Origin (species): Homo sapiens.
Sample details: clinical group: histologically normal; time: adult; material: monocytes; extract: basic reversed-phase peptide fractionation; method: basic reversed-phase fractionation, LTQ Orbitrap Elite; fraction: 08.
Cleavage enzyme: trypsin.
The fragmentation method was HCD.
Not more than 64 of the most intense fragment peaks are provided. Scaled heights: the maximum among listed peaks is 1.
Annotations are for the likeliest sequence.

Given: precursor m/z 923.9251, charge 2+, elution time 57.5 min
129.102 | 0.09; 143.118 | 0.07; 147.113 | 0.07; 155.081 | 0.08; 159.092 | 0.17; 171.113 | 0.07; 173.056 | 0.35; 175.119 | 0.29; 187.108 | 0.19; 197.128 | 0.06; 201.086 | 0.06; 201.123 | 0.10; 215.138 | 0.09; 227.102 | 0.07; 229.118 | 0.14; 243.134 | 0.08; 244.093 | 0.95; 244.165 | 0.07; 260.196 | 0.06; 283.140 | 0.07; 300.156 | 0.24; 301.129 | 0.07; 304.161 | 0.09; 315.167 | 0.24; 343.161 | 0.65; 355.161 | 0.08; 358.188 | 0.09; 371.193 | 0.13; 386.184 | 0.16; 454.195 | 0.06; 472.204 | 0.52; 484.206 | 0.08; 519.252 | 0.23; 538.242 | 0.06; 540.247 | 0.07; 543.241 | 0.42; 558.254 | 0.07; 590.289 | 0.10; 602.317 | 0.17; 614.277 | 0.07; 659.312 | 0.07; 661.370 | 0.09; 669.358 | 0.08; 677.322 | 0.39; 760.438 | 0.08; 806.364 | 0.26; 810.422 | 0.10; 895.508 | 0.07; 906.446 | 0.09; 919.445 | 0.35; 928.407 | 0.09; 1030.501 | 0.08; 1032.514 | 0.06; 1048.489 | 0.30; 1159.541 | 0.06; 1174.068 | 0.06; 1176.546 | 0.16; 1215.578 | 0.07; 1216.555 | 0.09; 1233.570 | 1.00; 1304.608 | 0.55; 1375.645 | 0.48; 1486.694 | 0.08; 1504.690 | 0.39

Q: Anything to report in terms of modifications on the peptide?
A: Yes, modified as follows: carbamylation on the N-terminus.

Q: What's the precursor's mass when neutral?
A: Neutral mass = 2 × (m/z − 1.00728) = 1845.836 Da.

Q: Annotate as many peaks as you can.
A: 143.118 is internal AV-CO | 171.113 is internal AV | 173.056 is b1 | 175.119 is y1 | 201.086 is internal EA | 201.123 is internal VE-CO | 215.138 is internal EL-CO | 229.118 is internal VE | 243.134 is internal EL | 244.093 is b2 | 300.156 is internal AVE | 304.161 is y2 | 315.167 is a3 | 343.161 is b3 | 371.193 is internal QEL | 454.195 is b4-H2O | 472.204 is b4 | 519.252 is y4 | 543.241 is b5 | 590.289 is y5 | 614.277 is b6 | 659.312 is y6-H2O | 677.322 is y6 | 806.364 is y7 | 919.445 is y8 | 928.407 is b9 | 1048.489 is y9 | 1176.546 is y10 | 1216.555 is y11-NH3 | 1233.570 is y11 | 1304.608 is y12 | 1375.645 is y13 | 1504.690 is y14

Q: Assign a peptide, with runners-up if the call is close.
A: (carb)-EAVEAAGQELESASQER (very strong, 99%)

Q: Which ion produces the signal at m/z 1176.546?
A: m/z 1176.546 represents y10, namely the last 10 residues (QELESASQER), charge 1+.

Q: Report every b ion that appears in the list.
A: b1, b2, b3, b4, b5, b6 and b9.